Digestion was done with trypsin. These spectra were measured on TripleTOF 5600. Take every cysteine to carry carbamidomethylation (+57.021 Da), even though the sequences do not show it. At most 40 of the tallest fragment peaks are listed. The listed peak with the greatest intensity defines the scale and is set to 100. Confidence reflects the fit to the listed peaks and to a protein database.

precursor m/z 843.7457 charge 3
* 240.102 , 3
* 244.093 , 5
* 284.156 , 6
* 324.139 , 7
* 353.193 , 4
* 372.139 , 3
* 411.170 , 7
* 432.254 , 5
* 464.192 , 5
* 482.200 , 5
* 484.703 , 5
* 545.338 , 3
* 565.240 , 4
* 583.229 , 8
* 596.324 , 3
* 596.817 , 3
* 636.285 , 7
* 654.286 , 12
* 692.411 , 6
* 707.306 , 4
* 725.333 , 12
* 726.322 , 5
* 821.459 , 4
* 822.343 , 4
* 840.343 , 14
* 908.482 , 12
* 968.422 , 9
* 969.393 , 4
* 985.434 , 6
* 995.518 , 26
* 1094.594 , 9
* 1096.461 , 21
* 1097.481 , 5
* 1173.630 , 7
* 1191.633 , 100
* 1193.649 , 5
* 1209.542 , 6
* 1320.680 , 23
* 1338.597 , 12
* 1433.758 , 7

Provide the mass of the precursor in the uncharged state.
The expression (m/z − 1.00728) × 3 evaluates to 2528.215 Da.

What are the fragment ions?
y4 (432.254), y5 +I (545.338), y6 +F (692.411), y7 +E (821.459), y8 +S (908.482), y9 +S (995.518), y10 +V (1094.594), y11 +P (1191.633), y11^2 (596.324), y12 +E (1320.680), y13 +I (1433.758), b4 (411.170), b5 +A (482.200), b7 +TA (654.286), b8 +A (725.333), b9 +D (840.343), b10 +Q (968.422), b10^2 (484.703), b11 +Q (1096.461), b12 +I (1209.542), b13 +E (1338.597), y11-H2O (1173.630), b5-H2O (464.192), b6-H2O (565.240), b7-H2O (636.285), b8-H2O (707.306), b9-H2O (822.343), int DQ (244.093)

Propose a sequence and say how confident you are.
ADHSATAADQQIEPVSSEFIGSIR, 99%